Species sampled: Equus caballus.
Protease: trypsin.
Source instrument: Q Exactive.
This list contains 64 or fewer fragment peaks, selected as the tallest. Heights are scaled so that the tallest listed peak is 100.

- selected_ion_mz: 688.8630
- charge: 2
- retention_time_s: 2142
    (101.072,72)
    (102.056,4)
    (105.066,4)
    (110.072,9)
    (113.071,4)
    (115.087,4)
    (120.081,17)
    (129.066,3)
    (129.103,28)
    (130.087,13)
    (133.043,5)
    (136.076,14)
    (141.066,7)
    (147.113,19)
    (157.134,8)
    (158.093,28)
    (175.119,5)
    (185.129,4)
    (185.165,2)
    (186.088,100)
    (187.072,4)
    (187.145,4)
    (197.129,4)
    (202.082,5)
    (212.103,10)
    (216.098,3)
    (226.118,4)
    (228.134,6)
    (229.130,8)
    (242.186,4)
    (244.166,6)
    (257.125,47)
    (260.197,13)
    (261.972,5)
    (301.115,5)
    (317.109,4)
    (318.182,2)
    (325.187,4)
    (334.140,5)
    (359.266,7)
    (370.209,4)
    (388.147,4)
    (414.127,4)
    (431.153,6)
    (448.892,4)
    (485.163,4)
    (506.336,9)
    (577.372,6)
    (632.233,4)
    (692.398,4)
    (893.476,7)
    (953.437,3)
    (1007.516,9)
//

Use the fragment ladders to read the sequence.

The precursor ion (m/z 688.8630, charge 2+) has a neutral mass of 1375.711 Da.

y ladder from the C-terminus, baseline water + proton = 19.018:
y1 147.113: +128.095 = K
y2 260.197: +113.084 = L/I
y3 359.266: +99.069 = V
y4 506.336: +147.070 = F
y5 577.372: +71.036 = A
y6 692.398: +115.026 = D
y8 893.476: +201.078 = possibly N + S (order not shown)
y9 1007.516: +114.040 = N
Whole peptide (MH+) minus the last y ion: 369.20 = a stretch of undetermined residues

b-ion series, N-terminus onward, starting at 1.007 (a proton):
b1 129.066: +128.059 = A with the terminal +57.02
b2 186.088: +57.022 = G
b3 257.125: +71.037 = A
b4 370.209: +113.084 = L/I

The steps fix (+57.02)-AGALN<gap 201.078>DAFVLK, where a mass stands for residues that they leave open. Any L could be I.

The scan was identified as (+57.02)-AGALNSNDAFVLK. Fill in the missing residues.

SN weighs 201.075, for the gap of 201.078.
Calculated mass 1375.710 Da; observed 1375.711 Da.

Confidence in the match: strong, 90%
Peak annotations:
147.11 → y1
260.20 → y2
359.27 → y3
506.34 → y4
577.37 → y5
692.40 → y6
893.48 → y8
1007.52 → y9
129.07 → b1
186.09 → b2
257.13 → b3
370.21 → b4
129.10 → y1-H2O
130.09 → y1-NH3
242.19 → y2-H2O
101.07 → a1
158.09 → a2
229.13 → a3
157.13 → internal AL-CO
185.13 → internal AL
187.07 → internal DA
202.08 → internal NS
228.13 → internal LN
301.12 → internal NDA
317.11 → internal SND
318.18 → internal AFV
334.14 → internal DAF
388.15 → internal SNDA
431.15 → internal NSND
120.08 → imm(F)